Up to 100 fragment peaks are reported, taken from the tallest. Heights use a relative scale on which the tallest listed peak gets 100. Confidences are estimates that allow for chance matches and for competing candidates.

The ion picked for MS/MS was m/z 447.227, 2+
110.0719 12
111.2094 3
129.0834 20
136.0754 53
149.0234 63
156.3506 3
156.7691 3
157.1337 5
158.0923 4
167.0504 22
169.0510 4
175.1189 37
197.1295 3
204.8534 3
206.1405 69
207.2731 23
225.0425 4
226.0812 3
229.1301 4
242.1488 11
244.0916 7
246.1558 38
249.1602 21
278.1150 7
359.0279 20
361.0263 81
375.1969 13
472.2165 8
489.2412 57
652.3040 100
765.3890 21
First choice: GALYNEAR [99%]
Modified residues: none
Theoretical neutral mass: 892.4403 Da
Explained intensity: 50%
Cleavages seen: 6 of 7
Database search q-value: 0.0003
From protein: Dipeptide transport protein (PF1591, Q8U0J6)
Protein positions: 25-32
Order not fixed by the main ion series: G1-A2
Fragment matches:
m/z 652.3040: y5
m/z 489.2412: y4
m/z 136.0754: Y immonium
m/z 246.1558: y2
m/z 175.1189: y1
m/z 765.3890: y6
m/z 375.1969: y3
m/z 242.1488: b3
m/z 472.2165: y4-NH3
m/z 244.0916: internal-NE
m/z 278.1150: internal-YN
m/z 158.0923: y1-NH3
m/z 229.1301: y2-NH3
m/z 226.0812: internal-NE-H2O

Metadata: Derived from Pyrococcus furiosus. Digestion: trypsin. Analysis was carried out on Q Exactive HF.